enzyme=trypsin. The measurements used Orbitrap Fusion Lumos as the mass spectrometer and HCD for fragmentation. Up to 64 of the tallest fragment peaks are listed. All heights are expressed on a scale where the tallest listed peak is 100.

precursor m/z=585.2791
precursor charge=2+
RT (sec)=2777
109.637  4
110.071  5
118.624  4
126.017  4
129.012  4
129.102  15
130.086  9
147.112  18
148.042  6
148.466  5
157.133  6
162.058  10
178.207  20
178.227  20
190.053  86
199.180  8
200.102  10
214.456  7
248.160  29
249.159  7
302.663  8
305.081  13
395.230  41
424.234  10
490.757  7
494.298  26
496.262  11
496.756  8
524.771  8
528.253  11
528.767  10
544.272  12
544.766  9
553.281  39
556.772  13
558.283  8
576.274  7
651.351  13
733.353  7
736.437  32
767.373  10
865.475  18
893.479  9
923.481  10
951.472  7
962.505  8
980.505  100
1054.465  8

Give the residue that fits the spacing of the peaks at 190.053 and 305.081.
The gap equals 115.028 and corresponds to aspartate (D), which has a residue mass of 115.027.

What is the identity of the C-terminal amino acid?
K (lysine).

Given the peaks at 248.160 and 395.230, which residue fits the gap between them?
It works out to 147.070, which fits phenylalanine (F) (residue mass 147.068).

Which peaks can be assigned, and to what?
147.11 = y1+ +K, 248.16 = y2+ +T, 395.23 = y3+ +F, 494.30 = y4+ +V, 736.44 = y5+ +K(+114.04), 865.48 = y6+ +E, 980.51 = y7+ +D, 490.76 = y7++, 190.05 = b1+ +(+42.01)-M(+15.99), 305.08 = b2+ +D, 129.10 = y1-H2O+, 130.09 = y1-NH3+, 424.23 = y6-H2O++, 962.51 = y7-H2O+, 162.06 = a1+, 553.28 = p-CH4SO++, 576.27 = p-H2O++

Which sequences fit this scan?
* (+42.01)-M(+15.99)DEK(+114.04)VFTK (99%)

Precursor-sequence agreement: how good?
Theoretical m/z 585.2790; mass error +0.2 ppm.

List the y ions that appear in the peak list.
y1, y2, y3, y4, y5, y6 and y7.

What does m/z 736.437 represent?
m/z 736.437: y5+, the last 5 residues (KVFTK), charge 1+.